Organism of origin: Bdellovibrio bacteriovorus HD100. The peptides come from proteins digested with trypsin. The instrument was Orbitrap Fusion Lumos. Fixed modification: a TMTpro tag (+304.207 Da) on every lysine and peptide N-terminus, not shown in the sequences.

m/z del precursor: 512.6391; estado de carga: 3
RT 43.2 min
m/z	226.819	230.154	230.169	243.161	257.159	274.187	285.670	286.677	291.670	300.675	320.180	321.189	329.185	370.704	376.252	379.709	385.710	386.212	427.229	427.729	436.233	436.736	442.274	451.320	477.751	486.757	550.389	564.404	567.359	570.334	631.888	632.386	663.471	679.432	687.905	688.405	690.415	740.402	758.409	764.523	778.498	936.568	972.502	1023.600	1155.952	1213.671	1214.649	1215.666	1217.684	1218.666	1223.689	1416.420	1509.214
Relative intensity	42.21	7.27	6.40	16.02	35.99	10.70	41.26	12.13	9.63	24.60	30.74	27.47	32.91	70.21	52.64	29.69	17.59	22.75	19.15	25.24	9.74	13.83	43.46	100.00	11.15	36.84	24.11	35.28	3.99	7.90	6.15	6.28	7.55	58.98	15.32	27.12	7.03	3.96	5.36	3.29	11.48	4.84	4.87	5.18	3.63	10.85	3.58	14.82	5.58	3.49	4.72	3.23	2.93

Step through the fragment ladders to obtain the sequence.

Precursor neutral mass is 1534.895 Da (m/z 512.6391, charge state 3+).

y ions: C-terminus first, starting mass water plus a proton (19.018):
y1 451.320: +432.302 = K(+304.21)
y2 564.404: +113.084 = L/I
y3 679.432: +115.028 = D
y4 778.498: +99.066 = V
y6 936.568: +158.070 = a gap (could be A + S, or G + T, in either order)
y7 1023.600: +87.032 = S
From the last y ion to the whole peptide (MH+): 512.30 = a gap (could be A + H, after taking off the terminal +304.21, in either order)

b ladder, read from the N-terminal end, beginning with a proton (1.007):
b1 376.252: +375.245 = A with the terminal +304.21
b? 758.409: +382.157 = an unresolved gap
b? 972.502: +214.093 = a gap (could be D + V, in either order)
MH+ - H2O - last b ion: 545.39 = a gap (could be K(+304.21) + L/I, in either order)

Across the two ladders, b 376.252 to the complement of y 1023.600: 137.06 = H

Sequence with mass gaps: AHS(158.070 Da)VDLK. L is written for L/I.

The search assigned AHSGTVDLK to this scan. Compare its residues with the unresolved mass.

158.070: GT, 158.069 by calculation
Whole peptide: calculated 1534.896 Da, measured 1534.895.

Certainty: 99%
Fragment matches: 257.159 (b2²⁺) | 291.670 (b3-H2O²⁺) | 300.675 (b3²⁺) | 320.180 (b4-H2O²⁺) | 329.185 (b4²⁺) | 370.704 (b5-H2O²⁺) | 376.252 (b1) | 379.709 (b5²⁺) | 451.320 (y1) | 477.751 (b7-H2O²⁺) | 486.757 (b7²⁺) | 564.404 (y2) | 679.432 (y3) | 740.402 (b5-H2O) | 758.409 (b5) | 778.498 (y4) | 936.568 (y6) | 972.502 (b7) | 1023.600 (y7)